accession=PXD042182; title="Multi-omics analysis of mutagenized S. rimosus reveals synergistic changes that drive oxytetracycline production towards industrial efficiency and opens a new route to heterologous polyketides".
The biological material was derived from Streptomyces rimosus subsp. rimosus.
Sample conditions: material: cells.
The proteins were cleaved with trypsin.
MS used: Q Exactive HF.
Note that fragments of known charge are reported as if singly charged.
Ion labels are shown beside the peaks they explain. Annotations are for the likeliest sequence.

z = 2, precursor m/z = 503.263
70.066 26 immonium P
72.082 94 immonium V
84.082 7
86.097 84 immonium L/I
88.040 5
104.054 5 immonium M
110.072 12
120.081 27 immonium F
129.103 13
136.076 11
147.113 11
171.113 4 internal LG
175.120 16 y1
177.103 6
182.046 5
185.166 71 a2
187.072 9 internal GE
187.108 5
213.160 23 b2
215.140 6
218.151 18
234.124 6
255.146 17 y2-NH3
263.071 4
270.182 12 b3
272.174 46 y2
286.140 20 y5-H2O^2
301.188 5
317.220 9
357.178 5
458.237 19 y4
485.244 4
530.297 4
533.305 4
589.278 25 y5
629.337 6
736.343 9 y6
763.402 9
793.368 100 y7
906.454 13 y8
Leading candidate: VLGFMGEPR [almost certain, 99%]
Modifications: none | Theoretical neutral mass: 1004.5113 Da | Matched intensity: 80% | Bond coverage: 7 of 8 | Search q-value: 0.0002 | Protein match: Potassium-transporting ATPase KdpC subunit (kdpC, A0ABY3Z1T3) | Location: 194-202 | Species: Streptomyces rimosus | Residues whose order the peaks leave open: G6-E7